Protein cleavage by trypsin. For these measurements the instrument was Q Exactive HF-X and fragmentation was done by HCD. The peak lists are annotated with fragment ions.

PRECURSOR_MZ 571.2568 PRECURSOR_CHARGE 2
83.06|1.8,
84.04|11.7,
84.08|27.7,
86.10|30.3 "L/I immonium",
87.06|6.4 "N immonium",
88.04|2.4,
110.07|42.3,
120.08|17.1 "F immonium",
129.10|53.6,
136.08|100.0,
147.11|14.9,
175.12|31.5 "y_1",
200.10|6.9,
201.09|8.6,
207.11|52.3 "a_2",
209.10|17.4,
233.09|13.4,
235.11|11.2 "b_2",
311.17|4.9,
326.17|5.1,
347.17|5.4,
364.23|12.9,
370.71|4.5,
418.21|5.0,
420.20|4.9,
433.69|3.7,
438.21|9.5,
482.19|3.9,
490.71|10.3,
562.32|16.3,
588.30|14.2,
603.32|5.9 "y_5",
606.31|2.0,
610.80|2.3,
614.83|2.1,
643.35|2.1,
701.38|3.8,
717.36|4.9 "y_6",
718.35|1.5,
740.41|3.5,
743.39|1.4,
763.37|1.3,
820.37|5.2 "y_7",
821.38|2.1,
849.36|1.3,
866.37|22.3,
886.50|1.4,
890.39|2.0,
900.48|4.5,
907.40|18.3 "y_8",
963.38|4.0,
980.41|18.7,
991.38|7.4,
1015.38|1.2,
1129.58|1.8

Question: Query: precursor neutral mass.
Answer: It is 1140.499 Da, since (m/z − 1.00728) × 2 gives that value.

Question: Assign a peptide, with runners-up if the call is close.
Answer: {"SFSCNSNLNR": "99%"}
Probable second peptide in the scan: HAASAPPHNKEPLAEAVGGEGKLPSQEK/5 at m/z 570.70, with y_1 147.11, b_2 209.10, b_5 438.21, y_5 588.30, y_6 701.38, y_8 886.50, y_11 1129.58